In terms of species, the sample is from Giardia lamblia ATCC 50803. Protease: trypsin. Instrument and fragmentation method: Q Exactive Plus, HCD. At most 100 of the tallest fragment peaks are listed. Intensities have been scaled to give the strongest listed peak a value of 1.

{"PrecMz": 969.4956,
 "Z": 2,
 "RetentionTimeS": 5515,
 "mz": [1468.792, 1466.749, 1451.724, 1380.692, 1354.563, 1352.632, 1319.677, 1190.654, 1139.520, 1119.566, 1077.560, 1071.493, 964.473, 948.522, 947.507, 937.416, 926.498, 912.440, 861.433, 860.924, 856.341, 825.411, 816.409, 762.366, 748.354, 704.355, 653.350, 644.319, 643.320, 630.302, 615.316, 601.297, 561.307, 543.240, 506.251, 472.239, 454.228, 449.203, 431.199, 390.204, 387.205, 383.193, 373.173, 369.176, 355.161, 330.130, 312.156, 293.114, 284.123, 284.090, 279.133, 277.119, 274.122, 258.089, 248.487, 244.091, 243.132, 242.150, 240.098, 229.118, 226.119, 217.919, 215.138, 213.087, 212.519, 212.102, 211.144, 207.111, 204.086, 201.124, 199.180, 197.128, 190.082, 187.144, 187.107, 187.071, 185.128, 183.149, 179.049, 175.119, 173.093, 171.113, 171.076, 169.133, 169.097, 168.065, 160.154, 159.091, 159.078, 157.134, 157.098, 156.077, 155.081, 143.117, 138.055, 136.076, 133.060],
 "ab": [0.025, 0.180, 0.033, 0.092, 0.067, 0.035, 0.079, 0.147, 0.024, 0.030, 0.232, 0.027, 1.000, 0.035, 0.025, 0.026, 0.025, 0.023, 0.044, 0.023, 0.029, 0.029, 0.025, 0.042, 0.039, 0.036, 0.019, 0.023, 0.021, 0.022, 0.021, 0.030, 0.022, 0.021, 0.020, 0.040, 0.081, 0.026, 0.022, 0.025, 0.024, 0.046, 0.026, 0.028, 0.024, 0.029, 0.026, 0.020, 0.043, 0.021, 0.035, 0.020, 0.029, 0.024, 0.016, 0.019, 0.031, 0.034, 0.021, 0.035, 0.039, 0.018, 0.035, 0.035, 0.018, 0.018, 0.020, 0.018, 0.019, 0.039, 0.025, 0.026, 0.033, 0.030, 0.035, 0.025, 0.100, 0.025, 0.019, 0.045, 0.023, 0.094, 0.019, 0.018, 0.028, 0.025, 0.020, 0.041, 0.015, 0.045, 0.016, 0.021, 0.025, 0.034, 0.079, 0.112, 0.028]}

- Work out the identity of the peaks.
  136.076 [imm Y] | 143.117 [a2] | 155.081 [TA-H2O internal] | 171.113 [b2] | 173.093 [TA internal] | 175.119 [y1] | 183.149 [LP-CO internal] | 201.124 [VE-CO internal] | 211.144 [LP internal] | 215.138 [EL-CO internal] | 229.118 [VE internal] | 243.132 [EL internal] | 277.119 [FE internal] | 383.193 [b4-H2O] | 390.204 [FEL internal] | 449.203 [ETAF internal] | 454.228 [b5-H2O] | 472.239 [b5] | 506.251 [y4] | 601.297 [b6-H2O] | 704.355 [y6] | 748.354 [b7] | 861.433 [b8] | 964.473 [y8] | 1077.560 [y9] | 1319.677 [y11] | 1466.749 [y12]

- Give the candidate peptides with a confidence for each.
  AVETAFELLPYPTTTER
Confidence: almost certain, 99%

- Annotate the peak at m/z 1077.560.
  m/z 1077.560 is identified as y9, representing the last 9 residues (LPYPTTTER), charge 1+.

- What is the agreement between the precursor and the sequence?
  The error is -0.8 ppm relative to the theoretical m/z of 969.4964.